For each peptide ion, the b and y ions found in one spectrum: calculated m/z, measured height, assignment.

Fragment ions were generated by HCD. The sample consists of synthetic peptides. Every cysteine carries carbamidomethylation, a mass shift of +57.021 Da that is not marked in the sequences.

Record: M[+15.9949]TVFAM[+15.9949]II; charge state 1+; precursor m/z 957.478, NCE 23
ion 392.221: 10 <y3+>
ion 463.258: 14 <y4+>
ion 495.227: 13 <b4+>
ion 566.264: 35 <b5+>
ion 610.327: 39 <y5+>
ion 709.395: 15 <y6+>
ion 713.300: 48 <b6+>
ion 826.384: 100 <b7+>

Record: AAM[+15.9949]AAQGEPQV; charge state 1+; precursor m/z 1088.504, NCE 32
ion 143.081: 3 <b2+>
ion 246.145: 8 <y2+>
ion 290.117: 63 <b3+>
ion 343.198: 100 <y3+>
ion 361.154: 54 <b4+>
ion 432.191: 51 <b5+>
ion 560.250: 12 <b6+>
ion 617.271: 17 <b7+>
ion 746.314: 14 <b8+>

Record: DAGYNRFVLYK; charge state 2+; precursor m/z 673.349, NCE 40
ion 147.113: 100 <y1+>
ion 187.071: 30 <b2+>
ion 244.093: 16 <b3+>
ion 310.176: 73 <y2+>
ion 339.154: 5 <b6++>
ion 407.156: 5 <b4+>
ion 412.688: 4 <b7++>
ion 423.260: 12 <y3+>
ion 521.199: 2 <b5+>
ion 522.329: 3 <y4+>
ion 580.317: 2 <y9++>
ion 615.835: 3 <y10++>
ion 677.300: 48 <b6+>
ion 824.369: 50 <b7+>
ion 923.437: 63 <b8+>
ion 939.541: 8 <y7+>
ion 1036.521: 41 <b9+>
ion 1102.604: 4 <y8+>
ion 1159.626: 11 <y9+>
ion 1199.584: 4 <b10+>

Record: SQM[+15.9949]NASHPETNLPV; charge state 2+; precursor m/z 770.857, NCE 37
ion 215.139: 100 <y2+>
ion 216.098: 11 <b2+>
ion 328.223: 2 <y3+>
ion 363.133: 2 <b3+>
ion 548.213: 2 <b5+>
ion 772.304: 7 <b7+>
ion 998.400: 3 <b9+>
ion 1213.490: 5 <b11+>
ion 1326.574: 2 <b12+>